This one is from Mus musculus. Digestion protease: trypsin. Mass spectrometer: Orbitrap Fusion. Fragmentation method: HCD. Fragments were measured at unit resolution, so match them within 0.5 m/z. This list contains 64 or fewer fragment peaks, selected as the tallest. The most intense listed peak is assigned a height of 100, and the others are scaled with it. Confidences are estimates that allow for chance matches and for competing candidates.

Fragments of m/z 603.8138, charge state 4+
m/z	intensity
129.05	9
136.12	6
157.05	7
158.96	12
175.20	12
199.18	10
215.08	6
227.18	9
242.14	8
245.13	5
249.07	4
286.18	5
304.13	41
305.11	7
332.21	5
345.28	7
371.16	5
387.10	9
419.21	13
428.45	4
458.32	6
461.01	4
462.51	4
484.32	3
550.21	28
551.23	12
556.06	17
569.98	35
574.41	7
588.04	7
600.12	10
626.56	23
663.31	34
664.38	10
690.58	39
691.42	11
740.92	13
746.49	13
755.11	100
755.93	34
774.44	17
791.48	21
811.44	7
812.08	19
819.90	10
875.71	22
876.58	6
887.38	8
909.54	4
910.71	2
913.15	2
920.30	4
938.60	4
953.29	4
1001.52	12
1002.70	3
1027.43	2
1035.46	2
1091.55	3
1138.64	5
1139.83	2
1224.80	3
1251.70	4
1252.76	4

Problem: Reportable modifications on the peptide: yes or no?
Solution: No, nothing to report.

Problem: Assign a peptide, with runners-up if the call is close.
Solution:
1) RLLEEFVNHIQELQIMDER (99%)

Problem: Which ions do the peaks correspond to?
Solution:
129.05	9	a1
136.12	6	?
157.05	7	y1-H2O
158.96	12	?
175.20	12	y1
199.18	10	?
215.08	6	?
227.18	9	?
242.14	8	a2
245.13	5	?
249.07	4	?
286.18	5	y2-H2O
304.13	41	y2
305.11	7	?
332.21	5	y5^2
345.28	7	?
371.16	5	?
387.10	9	?
419.21	13	y3
428.45	4	?
458.32	6	?
461.01	4	?
462.51	4	?
484.32	3	a4
550.21	28	y4
551.23	12	y4+i
556.06	17	?
569.98	35	b9^2
574.41	7	?
588.04	7	?
600.12	10	?
626.56	23	b10^2
663.31	34	y5
664.38	10	y5+i
690.58	39	b11^2
691.42	11	?
740.92	13	?
746.49	13	?
755.11	100	b12^2
755.93	34	?
774.44	17	y6-NH3
791.48	21	y6
811.44	7	b13^2
812.08	19	?
819.90	10	?
875.71	22	b14^2
876.58	6	?
887.38	8	?
909.54	4	?
910.71	2	?
913.15	2	?
920.30	4	?
938.60	4	?
953.29	4	?
1001.52	12	b8
1002.70	3	b8+i
1027.43	2	?
1035.46	2	?
1091.55	3	?
1138.64	5	b9
1139.83	2	b9+i
1224.80	3	?
1251.70	4	b10
1252.76	4	b10+i

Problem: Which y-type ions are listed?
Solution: y1, y2, y3, y4, y5 and y6.

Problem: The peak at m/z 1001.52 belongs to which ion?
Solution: That peak, m/z 1001.52, is b8: the first 8 residues (RLLEEFVN), charge 1+.